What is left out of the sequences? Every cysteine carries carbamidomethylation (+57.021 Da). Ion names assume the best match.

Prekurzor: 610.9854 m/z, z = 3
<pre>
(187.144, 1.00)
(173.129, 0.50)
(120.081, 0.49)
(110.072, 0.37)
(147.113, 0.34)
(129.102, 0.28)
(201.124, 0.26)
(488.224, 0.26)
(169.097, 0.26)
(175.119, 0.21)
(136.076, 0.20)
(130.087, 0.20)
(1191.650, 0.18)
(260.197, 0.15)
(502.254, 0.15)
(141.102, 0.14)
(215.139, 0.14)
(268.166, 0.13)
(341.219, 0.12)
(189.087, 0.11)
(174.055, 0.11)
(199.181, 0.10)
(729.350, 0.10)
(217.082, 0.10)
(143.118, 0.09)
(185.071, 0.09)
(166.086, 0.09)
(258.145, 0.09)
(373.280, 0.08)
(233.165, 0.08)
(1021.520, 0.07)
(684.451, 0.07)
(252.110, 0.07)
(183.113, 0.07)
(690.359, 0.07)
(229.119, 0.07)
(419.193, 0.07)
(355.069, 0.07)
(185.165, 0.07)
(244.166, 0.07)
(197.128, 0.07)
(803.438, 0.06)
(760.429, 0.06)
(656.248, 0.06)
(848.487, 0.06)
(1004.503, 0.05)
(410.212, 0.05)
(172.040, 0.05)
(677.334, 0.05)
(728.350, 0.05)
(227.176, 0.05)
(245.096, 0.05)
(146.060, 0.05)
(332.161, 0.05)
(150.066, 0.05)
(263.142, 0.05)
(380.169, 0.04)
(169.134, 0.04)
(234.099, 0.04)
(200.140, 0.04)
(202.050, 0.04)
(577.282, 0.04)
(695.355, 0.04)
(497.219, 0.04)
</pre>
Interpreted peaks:
| m/z | ion |
|---|---|
| 187.14 | y3 2+ |
| 110.07 | imm. H |
| 147.11 | y1 |
| 129.10 | y1-H2O |
| 130.09 | y1-NH3 |
| 260.20 | y2 |
| 215.14 | b2 |
| 258.15 | internal SAV |
| 373.28 | y3 |
| 252.11 | internal GGH |
| 419.19 | internal IW(+31.99)S |
| 244.17 | a3 |
| 197.13 | b2-H2O |
| 848.49 | y7 |
| 677.33 | b7-CH4SO |
| 380.17 | internal GGHQ |
Best candidate: TLGGHQM(+15.99)EIW(+31.99)SAVLLK
Conf.: long shot, 35%
Not ruled out: none of these (likely, 65%)

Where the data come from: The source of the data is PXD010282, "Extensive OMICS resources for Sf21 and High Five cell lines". The study's record names Spodoptera frugiperda and Trichoplusia ni. Recorded for this sample: strain: Sf21; material: cells; extract: tryptic peptides, high pH reversed-phase prefractionated; method: MaxQuant Andromeda peak list, HCD FTMS. Proteins were cut into peptides with trypsin. Note that fragments of known charge are reported as if singly charged.